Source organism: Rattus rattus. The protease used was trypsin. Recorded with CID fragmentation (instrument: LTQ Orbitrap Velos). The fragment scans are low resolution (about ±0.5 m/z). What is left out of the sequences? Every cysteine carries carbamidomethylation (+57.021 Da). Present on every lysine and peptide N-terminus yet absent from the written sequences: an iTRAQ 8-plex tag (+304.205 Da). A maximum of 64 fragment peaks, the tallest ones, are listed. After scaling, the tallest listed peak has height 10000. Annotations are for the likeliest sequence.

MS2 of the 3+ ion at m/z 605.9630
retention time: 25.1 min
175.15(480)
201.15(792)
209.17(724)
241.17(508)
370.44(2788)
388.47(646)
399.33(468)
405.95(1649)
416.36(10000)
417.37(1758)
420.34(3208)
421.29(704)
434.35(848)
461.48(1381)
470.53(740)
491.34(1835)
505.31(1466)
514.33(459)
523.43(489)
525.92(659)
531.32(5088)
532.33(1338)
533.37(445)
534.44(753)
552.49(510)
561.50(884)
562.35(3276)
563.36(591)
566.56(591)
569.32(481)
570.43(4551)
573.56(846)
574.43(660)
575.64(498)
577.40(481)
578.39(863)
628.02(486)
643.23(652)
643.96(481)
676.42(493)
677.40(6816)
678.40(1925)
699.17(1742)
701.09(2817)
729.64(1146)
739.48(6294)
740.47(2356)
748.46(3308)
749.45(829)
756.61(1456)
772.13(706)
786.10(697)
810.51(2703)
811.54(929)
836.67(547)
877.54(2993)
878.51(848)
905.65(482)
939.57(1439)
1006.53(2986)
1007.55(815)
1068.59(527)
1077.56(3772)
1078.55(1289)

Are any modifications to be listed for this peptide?
Nope.

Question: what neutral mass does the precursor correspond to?
Subtract 1.00728 from the m/z and multiply the result by 3: 1814.867 Da.

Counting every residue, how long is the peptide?
Residues: 15.

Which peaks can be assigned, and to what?
y1 175.15; y4 416.36; y5 531.32; y7 739.48; y7^2 370.44; y8 810.51; y8^2 405.95; y9 939.57; y9^2 470.53; y10 1068.59; y11^2 570.43; y12^2 628.02; y14^2 699.17; b1 420.34; b2 491.34; b3 562.35; b4 677.40; b5 748.46; b6 877.54; b7 1006.53; b8 1077.56; b11^2 701.09; b12^2 729.64; b13^2 786.10; y4-NH3 399.33; y5-NH3 514.33; y9-H2O^2 461.48; y10-H2O^2 525.92; y11-H2O^2 561.50; a3 534.44; y4 iso1 417.37; b1 iso1 421.29; y5 iso1 532.33; b3 iso1 563.36; b4 iso1 678.40; y7 iso1 740.47; b5 iso1 749.45; y8 iso1 811.54; b6 iso1 878.51; b7 iso1 1007.55; b8 iso1 1078.55

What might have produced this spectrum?
- DAADAEEAHADGLAR [99%]

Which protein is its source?
RING-type E3 ubiquitin transferase (Pja1, A0A8I6AEG5, Rattus norvegicus), residues 283 to 297.

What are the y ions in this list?
y1, y4, y5, y7, y8, y9, y10, y11, y12 and y14.